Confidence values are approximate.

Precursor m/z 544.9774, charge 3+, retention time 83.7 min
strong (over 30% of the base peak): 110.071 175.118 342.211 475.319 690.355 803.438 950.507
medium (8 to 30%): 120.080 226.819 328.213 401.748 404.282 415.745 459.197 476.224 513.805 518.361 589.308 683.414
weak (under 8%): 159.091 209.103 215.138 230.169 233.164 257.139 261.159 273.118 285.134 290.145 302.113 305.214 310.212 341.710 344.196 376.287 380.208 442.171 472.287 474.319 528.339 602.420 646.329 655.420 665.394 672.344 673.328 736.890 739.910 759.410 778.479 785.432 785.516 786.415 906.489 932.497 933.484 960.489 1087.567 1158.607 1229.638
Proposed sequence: (+304.21)-VAAHFLTLWDR, secure, 99%
Modifications: a TMTpro tag on the N-terminus; Theoretical neutral mass: 1631.9109 Da; Intensity explained: 87%; From protein: Phospholipase D family protein (Bd1516, Q6MMV7); Order not shown by the fragments: none
Peak labels: 110.071 [immonium H]; 120.080 [immonium F]; 159.091 [immonium W]; 175.118 [y1]; 209.103 [internal AH]; 215.138 [internal LT]; 233.164 [internal FL-28]; 257.139 [internal HF-28]; 261.159 [internal FL]; 273.118 [y2-17]; 285.134 [internal HF]; 290.145 [y2]; 302.113 [internal WD]; 305.214 [cleaved tag]; 342.211 [b4^2+]; 376.287 [a1]; 404.282 [b1]; 415.745 [b5^2+]; 459.197 [y3-17]; 472.287 [b6^2+]; 475.319 [b2]; 476.224 [y3]; 513.805 [b7-18^2+]; 518.361 [a3]; 589.308 [y4]; 655.420 [a4]; 672.344 [y5-18]; 673.328 [y5-17]; 683.414 [b4]; 690.355 [y5]; 785.432 [y6-18]; 786.415 [y6-17]; 803.438 [y6]; 932.497 [y7-18]; 933.484 [y7-17]; 950.507 [y7]; 1087.567 [y8]; 1158.607 [y9]; 1229.638 [y10]

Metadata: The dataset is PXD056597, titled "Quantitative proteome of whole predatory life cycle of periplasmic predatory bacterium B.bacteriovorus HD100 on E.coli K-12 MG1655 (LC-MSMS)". organism=Bdellovibrio bacteriovorus HD100. Experimental condition: strain: HD100 and K-12 MG1655; material: cell pellet; genotype: wild type; medium: Ca/HEPES buffer. Peptides were produced with trypsin as the protease. Measured on Orbitrap Fusion Lumos.